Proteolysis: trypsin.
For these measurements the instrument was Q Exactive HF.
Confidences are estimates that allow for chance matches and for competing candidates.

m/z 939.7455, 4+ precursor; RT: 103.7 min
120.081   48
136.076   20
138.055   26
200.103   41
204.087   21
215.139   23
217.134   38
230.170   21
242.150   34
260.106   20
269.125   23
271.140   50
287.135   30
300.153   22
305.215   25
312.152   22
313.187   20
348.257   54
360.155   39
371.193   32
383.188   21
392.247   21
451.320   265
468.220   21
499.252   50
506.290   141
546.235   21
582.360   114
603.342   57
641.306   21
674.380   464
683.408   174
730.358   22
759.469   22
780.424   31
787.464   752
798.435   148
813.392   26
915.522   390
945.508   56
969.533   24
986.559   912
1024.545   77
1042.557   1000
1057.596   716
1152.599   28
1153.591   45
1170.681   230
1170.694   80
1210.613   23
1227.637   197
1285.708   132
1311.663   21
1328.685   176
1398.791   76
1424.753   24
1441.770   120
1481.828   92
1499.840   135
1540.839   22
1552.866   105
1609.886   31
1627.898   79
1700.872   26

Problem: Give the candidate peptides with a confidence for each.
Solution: [+304.2071]-SNPAIQAAIDLTAGAAGGTAC[+57.0215]VLTGQPFDTMK[+304.2071] (prob. 99%)

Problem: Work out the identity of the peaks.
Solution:
- 451.320: y1
- 582.360: y2
- 683.408: y3
- 798.435: y4
- 945.508: y5
- 1042.557: y6
- 1227.637: y8
- 1328.685: y9
- 1441.770: y10
- 1540.839: y11
- 1700.872: y12
- 392.247: b1
- 506.290: b2
- 603.342: b3
- 674.380: b4
- 787.464: b5
- 915.522: b6
- 986.559: b7
- 1057.596: b8
- 1170.681: b9
- 1285.708: b10
- 1398.791: b11
- 1499.840: b12
- 1627.898: b14
- 780.424: y4-H2O
- 1024.545: y6-H2O
- 1152.599: y7-H2O
- 1153.591: y7-NH3
- 1210.613: y8-NH3
- 1311.663: y9-NH3
- 1424.753: y10-NH3
- 969.533: b7-NH3
- 1481.828: b12-H2O
- 1552.866: b13-H2O
- 1609.886: b14-H2O
- 759.469: a5
- 200.103: internal QA
- 215.139: internal LT
- 242.150: internal IQ
- 260.106: internal C[+57.0215]V
- 269.125: internal TGQ-H2O
- 271.140: internal QAA
- 287.135: internal TGQ
- 300.153: internal AID
- 313.187: internal AIQ
- 360.155: internal PFD
- 371.193: internal AAID
- 120.081: immonium F
- 305.215: tag ion

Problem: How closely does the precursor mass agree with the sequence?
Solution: m/z (calc) = 939.7453; error = +0.3 ppm.